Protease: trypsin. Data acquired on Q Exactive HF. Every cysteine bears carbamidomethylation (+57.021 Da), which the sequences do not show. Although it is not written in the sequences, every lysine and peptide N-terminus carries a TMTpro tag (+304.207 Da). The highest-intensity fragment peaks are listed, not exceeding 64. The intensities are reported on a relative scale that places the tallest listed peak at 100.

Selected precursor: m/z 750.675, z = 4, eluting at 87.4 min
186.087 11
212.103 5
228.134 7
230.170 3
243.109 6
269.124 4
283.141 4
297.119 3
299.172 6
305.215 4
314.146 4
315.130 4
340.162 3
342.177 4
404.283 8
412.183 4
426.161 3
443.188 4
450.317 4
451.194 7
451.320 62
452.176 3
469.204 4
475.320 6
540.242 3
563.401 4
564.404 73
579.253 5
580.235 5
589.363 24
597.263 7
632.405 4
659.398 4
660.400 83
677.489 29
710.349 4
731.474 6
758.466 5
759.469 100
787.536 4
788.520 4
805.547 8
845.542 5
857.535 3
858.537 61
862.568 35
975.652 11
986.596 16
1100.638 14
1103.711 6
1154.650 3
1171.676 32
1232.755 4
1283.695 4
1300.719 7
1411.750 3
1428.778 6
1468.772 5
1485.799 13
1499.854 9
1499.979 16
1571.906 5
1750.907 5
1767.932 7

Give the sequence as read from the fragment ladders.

Converting the precursor at m/z 750.675 (4+) to neutral mass gives 2998.671 Da.

y series read C-terminus first; origin at water plus a proton (19.018):
y1 451.320: +432.302 = K(+304.21)
y2 564.404: +113.084 = L/I
y3 677.489: +113.085 = L/I
y4 805.547: +128.058 = Q
y5 862.568: +57.021 = G
y6 975.652: +113.084 = L/I
y7 1103.711: +128.059 = Q
y8 1232.755: +129.044 = E
y(n) 1571.906: +339.151 = a stretch of undetermined residues
MH+ minus the last y ion: 1427.77 = a stretch of undetermined residues

b series read N-terminus first; origin at a proton (1.007):
b1 404.283: +403.276 = V with the terminal +304.21
b2 475.320: +71.037 = A
b3 589.363: +114.043 = N
b4 660.400: +71.037 = A
b5 759.469: +99.069 = V
b6 858.537: +99.068 = V
b7 986.596: +128.059 = Q
b8 1100.638: +114.042 = N
b9 1171.676: +71.038 = A
b10 1300.719: +129.043 = E
b11 1428.778: +128.059 = Q
b12 1485.799: +57.021 = G
b(n) 1767.932: +282.133 = a stretch of undetermined residues

Sequence with mass gaps: VANAVVQNAEQG[282.133 Da]EQLGQLLK. Any L could be I.

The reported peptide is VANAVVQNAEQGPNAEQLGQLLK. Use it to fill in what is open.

PNA accounts for the 282.133 gap (calc. 282.133).
Calculated mass 2998.670 Da; observed 2998.671 Da.

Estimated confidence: 99%
Matched peaks:
- 186.087: internal-AN
- 212.103: internal-PN
- 228.134: internal-VQ
- 243.109: internal-QN
- 269.124: internal-GPN
- 283.141: internal-QGP
- 297.119: internal-NAE-H2O
- 299.172: internal-QLG
- 305.215: tag ion
- 314.146: internal-QNA
- 315.130: internal-NAE
- 340.162: internal-GPNA
- 342.177: internal-VQN
- 404.283: b1+
- 412.183: internal-EQGP
- 443.188: internal-QNAE
- 451.320: y1+
- 475.320: b2+
- 540.242: internal-PNAEQ
- 564.404: y2+
- 589.363: b3+
- 632.405: a4+
- 660.400: b4+
- 677.489: y3+
- 731.474: a5+
- 759.469: b5+
- 787.536: y4-H2O+
- 788.520: y4-NH3+
- 805.547: y4+
- 845.542: y5-NH3+
- 858.537: b6+
- 862.568: y5+
- 975.652: y6+
- 986.596: b7+
- 1100.638: b8+
- 1103.711: y7+
- 1154.650: b9-NH3+
- 1171.676: b9+
- 1232.755: y8+
- 1283.695: b10-NH3+
- 1300.719: b10+
- 1411.750: b11-NH3+
- 1428.778: b11+
- 1468.772: b12-NH3+
- 1485.799: b12+
- 1571.906: y12+
- 1750.907: b15-NH3+
- 1767.932: b15+